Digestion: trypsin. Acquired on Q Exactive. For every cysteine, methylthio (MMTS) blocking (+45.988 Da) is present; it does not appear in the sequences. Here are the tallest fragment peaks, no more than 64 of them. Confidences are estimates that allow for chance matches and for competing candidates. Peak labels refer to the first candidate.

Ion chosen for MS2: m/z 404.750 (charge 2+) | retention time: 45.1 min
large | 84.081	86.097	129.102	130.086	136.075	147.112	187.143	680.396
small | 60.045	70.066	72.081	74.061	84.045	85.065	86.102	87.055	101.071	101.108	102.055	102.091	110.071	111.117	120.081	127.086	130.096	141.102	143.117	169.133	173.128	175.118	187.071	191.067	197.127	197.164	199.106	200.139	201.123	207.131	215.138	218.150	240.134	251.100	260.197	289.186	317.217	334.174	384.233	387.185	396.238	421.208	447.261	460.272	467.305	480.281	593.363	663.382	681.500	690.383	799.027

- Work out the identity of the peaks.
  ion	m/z
Imm-S	60.045
Imm-K-NH3	84.081
Imm-L/I	86.097
a1	101.108
y1-H2O	129.102
y1-NH3	130.086
Imm-Y	136.075
y1	147.112
b2-NH3	199.106
y2	260.197
y3	317.217
internal-LYG	334.174
precursor-NH3^2	396.238
internal-SLYG	421.208
internal-LYGL	447.261
y4	480.281
y5	593.363
y6	680.396

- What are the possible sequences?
  KSLYGLK, near certain, 99%

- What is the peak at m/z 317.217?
  m/z 317.217, ion y3, the last 3 residues (GLK), charge 1+.

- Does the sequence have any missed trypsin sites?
  Yes, 1; the enzyme did not cut after K1.

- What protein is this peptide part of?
  Transposon Ty1-DR6 Gag-Pol polyprotein (TY1B-DR6, P0C2I3), residues 1379 to 1385; the same sequence is also encoded elsewhere (other genes: 38).